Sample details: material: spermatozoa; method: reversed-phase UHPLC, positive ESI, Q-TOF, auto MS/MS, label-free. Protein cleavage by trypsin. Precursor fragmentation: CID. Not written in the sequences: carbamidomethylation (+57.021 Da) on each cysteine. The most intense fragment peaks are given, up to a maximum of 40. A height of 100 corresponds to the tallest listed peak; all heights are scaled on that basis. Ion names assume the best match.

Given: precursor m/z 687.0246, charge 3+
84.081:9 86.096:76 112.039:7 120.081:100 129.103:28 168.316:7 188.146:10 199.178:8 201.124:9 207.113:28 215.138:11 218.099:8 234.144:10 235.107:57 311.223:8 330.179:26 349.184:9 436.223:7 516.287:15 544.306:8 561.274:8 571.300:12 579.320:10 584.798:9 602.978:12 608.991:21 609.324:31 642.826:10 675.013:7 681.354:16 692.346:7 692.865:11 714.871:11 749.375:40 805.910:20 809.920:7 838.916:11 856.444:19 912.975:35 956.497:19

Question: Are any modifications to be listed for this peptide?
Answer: No, nothing to report.

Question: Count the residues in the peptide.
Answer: Number of residues: 18.

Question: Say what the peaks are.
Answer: 234.144 -> y2 +SK, 516.287 -> y9++, 584.798 -> y10++ +H, 692.346 -> y12++ +TN, 749.375 -> y13++ +N, 805.910 -> y14++ +L, 856.444 -> y15++ +T, 571.300 -> y15+++, 912.975 -> y16++ +L, 608.991 -> y16+++, 956.497 -> y17++ +S, 235.107 -> b2 +FS, 129.103 -> y1-H2O, 330.179 -> b3-H2O, 544.306 -> b5-H2O, 207.113 -> a2, 681.354 -> parent-NH3+++, 201.124 -> int SL, 215.138 -> int LT, 84.081 -> imm K-NH3, 86.096 -> imm L/I, 120.081 -> imm F, 609.324 -> y16+++ isotope

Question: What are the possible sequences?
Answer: FSLTLNTNHGHILVDYSK
P(correct): 0.99
Also possible: none found